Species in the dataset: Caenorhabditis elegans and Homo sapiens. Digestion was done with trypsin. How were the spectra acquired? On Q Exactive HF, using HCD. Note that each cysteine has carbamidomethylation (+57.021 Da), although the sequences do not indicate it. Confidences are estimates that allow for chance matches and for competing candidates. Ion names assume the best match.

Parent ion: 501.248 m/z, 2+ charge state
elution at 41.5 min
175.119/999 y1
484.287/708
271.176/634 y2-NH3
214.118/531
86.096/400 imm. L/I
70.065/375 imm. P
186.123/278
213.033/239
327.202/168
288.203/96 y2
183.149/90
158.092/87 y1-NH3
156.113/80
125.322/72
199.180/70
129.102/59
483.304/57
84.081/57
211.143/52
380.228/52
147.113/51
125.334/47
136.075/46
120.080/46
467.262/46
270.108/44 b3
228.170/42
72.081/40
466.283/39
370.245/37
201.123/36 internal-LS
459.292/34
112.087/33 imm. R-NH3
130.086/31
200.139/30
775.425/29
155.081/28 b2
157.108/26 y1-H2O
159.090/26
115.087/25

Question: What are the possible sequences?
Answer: PGDLSDELR (fairly confident, 90%)